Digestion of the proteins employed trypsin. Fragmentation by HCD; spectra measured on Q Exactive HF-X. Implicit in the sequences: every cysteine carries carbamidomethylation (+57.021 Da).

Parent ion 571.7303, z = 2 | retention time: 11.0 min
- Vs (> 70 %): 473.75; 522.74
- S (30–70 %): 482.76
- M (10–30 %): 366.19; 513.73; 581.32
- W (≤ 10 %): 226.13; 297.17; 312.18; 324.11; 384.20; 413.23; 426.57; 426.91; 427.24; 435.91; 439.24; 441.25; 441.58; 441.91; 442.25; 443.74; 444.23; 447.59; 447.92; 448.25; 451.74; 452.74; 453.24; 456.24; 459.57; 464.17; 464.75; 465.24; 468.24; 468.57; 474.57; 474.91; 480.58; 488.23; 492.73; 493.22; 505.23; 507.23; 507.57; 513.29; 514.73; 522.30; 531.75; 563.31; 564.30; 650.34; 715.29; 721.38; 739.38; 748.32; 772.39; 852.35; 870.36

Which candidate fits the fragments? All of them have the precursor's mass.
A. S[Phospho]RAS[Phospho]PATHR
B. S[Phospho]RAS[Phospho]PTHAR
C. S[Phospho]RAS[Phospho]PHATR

A: S[Phospho]RAS[Phospho]PATHR. For the b and y ions, the match counts are 6 for A, 4 for B and 4 for C.

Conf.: secure
Ion assignments:
ion	m/z
y2+ +HR	312.18
y3+ +T	413.23
y5+ +PA	581.32
y6+ +S[Phospho]	748.32
y8++ +RA	488.23
b2+ +S[Phospho]R	324.11
y5-H2O+	563.31
y5-NH3+	564.30
y6-H3PO4+	650.34
y7-H3PO4+	721.38
y8-H3PO4++	439.24
b2-H3PO4+	226.13
b3-H3PO4+	297.17
b4-H3PO4+	464.17
b8-H3PO4+	870.36
precursor-H3PO4++	522.74